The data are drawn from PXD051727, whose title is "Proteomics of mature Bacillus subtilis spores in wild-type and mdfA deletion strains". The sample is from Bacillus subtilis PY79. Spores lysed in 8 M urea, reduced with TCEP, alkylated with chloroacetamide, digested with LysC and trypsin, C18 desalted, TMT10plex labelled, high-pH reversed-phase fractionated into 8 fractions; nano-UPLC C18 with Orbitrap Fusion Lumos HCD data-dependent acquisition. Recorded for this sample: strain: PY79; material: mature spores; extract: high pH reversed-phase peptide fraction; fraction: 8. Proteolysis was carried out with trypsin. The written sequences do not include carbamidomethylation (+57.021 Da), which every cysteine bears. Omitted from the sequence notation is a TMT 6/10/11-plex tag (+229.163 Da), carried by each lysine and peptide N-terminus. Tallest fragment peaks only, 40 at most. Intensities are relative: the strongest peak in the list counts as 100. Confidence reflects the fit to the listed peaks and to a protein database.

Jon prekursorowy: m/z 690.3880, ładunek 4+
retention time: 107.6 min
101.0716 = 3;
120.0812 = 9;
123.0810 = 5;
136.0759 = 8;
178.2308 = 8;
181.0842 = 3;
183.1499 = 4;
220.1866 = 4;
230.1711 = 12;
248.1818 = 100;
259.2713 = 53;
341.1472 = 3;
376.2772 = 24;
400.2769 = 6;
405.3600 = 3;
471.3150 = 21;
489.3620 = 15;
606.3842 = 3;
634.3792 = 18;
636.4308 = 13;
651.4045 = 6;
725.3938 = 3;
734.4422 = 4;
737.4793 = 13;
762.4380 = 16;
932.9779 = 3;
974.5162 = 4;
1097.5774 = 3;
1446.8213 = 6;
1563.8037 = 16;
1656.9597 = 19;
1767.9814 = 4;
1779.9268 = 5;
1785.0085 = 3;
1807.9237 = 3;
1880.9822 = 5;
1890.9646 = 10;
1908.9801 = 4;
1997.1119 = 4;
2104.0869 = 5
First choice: unknown
Measured neutral mass: 2757.523 Da